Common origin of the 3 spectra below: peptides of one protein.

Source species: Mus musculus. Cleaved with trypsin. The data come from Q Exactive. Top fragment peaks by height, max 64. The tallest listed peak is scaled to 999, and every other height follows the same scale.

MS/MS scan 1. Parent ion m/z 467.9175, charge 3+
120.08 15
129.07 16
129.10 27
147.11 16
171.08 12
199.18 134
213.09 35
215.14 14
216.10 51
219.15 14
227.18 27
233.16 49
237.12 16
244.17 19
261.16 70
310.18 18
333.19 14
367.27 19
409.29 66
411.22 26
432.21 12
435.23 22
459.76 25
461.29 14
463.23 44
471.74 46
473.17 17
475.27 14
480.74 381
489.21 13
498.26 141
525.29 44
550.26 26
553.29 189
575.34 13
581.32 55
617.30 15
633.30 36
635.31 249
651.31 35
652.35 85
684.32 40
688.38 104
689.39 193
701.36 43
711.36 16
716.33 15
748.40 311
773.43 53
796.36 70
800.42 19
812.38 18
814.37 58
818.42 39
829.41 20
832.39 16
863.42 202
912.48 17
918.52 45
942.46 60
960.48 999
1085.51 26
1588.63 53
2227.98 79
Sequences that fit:
- LITNPDIHSTYK - confident
Annotated peaks: 129.10 = y1-H2O, 147.11 = y1, 199.18 = a2, 213.09 = internal PD, 215.14 = internal IT, 216.10 = internal TN, 227.18 = b2, 310.18 = y2, 411.22 = y3, 432.21 = y7++, 463.23 = internal PDIH, 471.74 = y8-H2O++, 480.74 = y8++, 489.21 = internal HSTY, 498.26 = y4, 550.26 = internal PDIHS, 617.30 = y5-H2O, 635.31 = y5, 651.31 = internal PDIHST, 748.40 = y6, 863.42 = y7, 942.46 = y8-H2O, 960.48 = y8

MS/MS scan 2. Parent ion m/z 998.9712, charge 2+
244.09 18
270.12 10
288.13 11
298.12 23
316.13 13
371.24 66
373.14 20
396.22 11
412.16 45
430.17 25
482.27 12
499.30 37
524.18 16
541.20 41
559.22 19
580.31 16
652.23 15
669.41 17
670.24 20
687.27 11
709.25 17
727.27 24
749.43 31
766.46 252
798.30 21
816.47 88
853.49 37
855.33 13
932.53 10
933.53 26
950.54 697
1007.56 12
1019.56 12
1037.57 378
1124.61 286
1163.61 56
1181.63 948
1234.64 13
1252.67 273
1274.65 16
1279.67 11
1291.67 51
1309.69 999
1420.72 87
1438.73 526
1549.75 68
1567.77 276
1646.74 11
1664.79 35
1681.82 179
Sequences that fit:
- EWNEEGAGSSPSPGLQPVR - confident
Annotated peaks: 244.09 = internal NE, 288.13 = a2, 298.12 = b2-H2O, 316.13 = b2, 371.24 = y3, 373.14 = internal NEE, 396.22 = internal PGLQ, 412.16 = b3-H2O, 430.17 = b3, 482.27 = y4-NH3, 499.30 = y4, 541.20 = b4-H2O, 559.22 = b4, 580.31 = internal PSPGLQ, 669.41 = y6, 670.24 = b5-H2O, 727.27 = b6-H2O, 749.43 = y7-NH3, 766.46 = y7, 798.30 = b7-H2O, 853.49 = y8, 855.33 = b8-H2O, 932.53 = y9-H2O, 950.54 = y9, 1019.56 = y10-H2O, 1037.57 = y10, 1124.61 = y11, 1163.61 = y12-H2O, 1181.63 = y12, 1252.67 = y13, 1291.67 = y14-H2O, 1309.69 = y14, 1420.72 = y15-H2O, 1438.73 = y15, 1567.77 = y16, 1664.79 = y17-NH3, 1681.82 = y17

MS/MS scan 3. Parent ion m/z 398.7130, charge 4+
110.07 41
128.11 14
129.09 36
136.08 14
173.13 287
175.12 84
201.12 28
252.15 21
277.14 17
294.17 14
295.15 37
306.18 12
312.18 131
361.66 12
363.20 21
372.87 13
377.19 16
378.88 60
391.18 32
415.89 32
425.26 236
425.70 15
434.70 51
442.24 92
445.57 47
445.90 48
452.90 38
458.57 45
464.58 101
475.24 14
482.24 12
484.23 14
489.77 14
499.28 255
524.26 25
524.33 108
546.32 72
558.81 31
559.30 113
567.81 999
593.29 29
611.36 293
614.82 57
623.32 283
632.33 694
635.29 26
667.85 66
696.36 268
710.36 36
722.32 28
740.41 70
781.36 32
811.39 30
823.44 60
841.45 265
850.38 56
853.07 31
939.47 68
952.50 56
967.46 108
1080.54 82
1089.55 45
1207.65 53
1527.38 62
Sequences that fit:
- SLGAEHRTESVIHR - confident
Annotated peaks: 110.07 = Imm-H, 173.13 = a2, 175.12 = y1, 201.12 = b2, 294.17 = y2-H2O, 295.15 = y2-NH3, 306.18 = y5++, 312.18 = y2, 378.88 = y9+++, 425.26 = y3, 445.57 = y11+++, 445.90 = y11+++ M+1, 464.58 = y12+++, 482.24 = b9-H2O++, 499.28 = y8++, 524.26 = internal EHRT, 524.33 = y4, 558.81 = y9-H2O++, 559.30 = y9-NH3++, 567.81 = y9++, 611.36 = y5, 623.32 = y10-H2O++, 632.33 = y10++, 667.85 = y11++, 696.36 = y12++, 740.41 = y6, 823.44 = y7-H2O, 841.45 = y7

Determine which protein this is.
Pigment epithelium-derived factor (Serpinf1, P97298).

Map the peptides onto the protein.
SLGAEHRTESVIHR (92-105), LITNPDIHSTYK (111-122), EWNEEGAGSSPSPGLQPVR (362-380).

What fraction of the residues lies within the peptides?
45/417 residues (11%).